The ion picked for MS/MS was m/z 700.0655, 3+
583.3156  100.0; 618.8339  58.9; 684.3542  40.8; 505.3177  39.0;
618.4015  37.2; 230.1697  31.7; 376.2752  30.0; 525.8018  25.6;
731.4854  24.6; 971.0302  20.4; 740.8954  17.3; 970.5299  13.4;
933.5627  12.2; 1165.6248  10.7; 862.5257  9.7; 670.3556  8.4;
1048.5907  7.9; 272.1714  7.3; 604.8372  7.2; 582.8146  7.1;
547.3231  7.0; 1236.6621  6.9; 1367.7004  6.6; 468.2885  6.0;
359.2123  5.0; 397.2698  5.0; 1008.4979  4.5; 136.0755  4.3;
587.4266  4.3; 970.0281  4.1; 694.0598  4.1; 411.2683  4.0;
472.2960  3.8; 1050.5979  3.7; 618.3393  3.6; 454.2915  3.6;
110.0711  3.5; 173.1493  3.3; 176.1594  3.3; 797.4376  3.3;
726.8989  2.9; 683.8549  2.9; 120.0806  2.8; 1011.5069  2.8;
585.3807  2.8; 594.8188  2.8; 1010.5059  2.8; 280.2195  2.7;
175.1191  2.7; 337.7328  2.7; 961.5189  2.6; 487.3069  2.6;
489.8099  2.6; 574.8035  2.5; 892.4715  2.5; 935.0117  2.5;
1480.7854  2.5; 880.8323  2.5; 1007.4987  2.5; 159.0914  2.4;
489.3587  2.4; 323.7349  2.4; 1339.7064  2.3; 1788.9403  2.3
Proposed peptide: [+229.1629]-K[+229.1629]SFNDDAMLIEK[+229.1629], probability 99%
Chemical formula: C85[13C]12H159N18[15N]3O27S; Mass error: -0.1 ppm; Intensity explained: 76%; Bonds covered: 11 of 11; Source protein: Methylcrotonoyl-CoA carboxylase subunit alpha, mitochondrial (Mccc1, Q99MR8); Protein positions: 233-244; Taxon: Mus musculus; Observed mass: 2097.175 Da; Stretches of unproven order: none
Peaks accounted for: 120.0806 is immonium F, 230.1697 is intact tag, 337.7328 is b2++, 376.2752 is y1, 411.2683 is b3++, 468.2885 is b4++, 487.3069 is y2-H2O, 505.3177 is y2, 525.8018 is b5++, 574.8035 is b6-NH3++, 583.3156 is b6++, 587.4266 is b1, 618.4015 is y3, 618.8339 is b7++, 684.3542 is b8++, 694.0598 is parent-H2O+++, 731.4854 is y4, 740.8954 is b9++, 797.4376 is b10++, 862.5257 is y5, 933.5627 is y6, 1048.5907 is y7, 1050.5979 is b5, 1165.6248 is b6, 1236.6621 is b7, 1339.7064 is a8, 1367.7004 is b8, 1480.7854 is b9

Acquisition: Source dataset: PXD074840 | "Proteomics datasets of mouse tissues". Sampled organism(s): Mus musculus. Experimental condition: strain: C57BL/6N; sex: male and female mixed in TMT set. Enzymatic digestion was performed using trypsin. Fragment spectra were generated by HCD and measured on Orbitrap Exploris 240.